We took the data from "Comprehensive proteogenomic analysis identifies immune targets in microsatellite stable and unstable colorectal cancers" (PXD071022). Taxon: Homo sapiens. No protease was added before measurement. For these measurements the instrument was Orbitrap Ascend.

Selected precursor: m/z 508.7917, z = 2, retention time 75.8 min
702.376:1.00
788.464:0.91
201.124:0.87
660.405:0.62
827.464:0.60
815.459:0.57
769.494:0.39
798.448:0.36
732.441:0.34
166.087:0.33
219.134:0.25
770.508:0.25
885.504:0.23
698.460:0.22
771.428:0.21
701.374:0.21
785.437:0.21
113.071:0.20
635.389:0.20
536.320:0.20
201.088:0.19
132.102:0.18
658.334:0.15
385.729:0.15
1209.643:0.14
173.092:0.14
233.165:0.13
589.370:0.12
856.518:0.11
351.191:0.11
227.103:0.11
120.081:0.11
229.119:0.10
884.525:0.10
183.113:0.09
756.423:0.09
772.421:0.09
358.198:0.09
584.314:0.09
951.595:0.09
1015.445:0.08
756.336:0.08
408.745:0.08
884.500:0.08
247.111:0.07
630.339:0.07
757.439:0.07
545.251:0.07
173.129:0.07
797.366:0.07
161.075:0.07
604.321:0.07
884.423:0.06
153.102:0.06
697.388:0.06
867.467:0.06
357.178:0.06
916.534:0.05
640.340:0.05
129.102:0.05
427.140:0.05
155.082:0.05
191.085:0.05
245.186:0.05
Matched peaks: 132.102 (y1 +L), 219.134 (y2 +S), 589.370 (y5 +RIT), 660.405 (y6 +A), 788.464 (y7 +Q), 229.119 (b2 +DL), 357.178 (b3 +Q), 584.314 (b5 +AR), 798.448 (b7 +IT), 385.729 (y7-H2O^2+), 884.525 (y8-NH3), 867.467 (b8-H2O), 201.124 (a2)
Top candidate: DLQARITSL (very strong, 99%)
Modifications: none
Elemental formula: C43H77N13O15
Calculated monoisotopic mass: 1015.5662 Da
Error: +2.6 ppm
Explained intensity: 32%
Bond coverage: 6 of 8
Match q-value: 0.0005
Protein: Rho-associated protein kinase 1 (ROCK1, Q13464)
Protein positions: 626-634
Precursor neutral mass: 1015.569 Da
Likely also present: VM[Oxidation]APRTVLL (2+, m/z 508.30): 245.186 (y2), 247.111 (b2), 698.460 (y6), 769.494 (y7), 884.500 (b8), 916.534 (y8)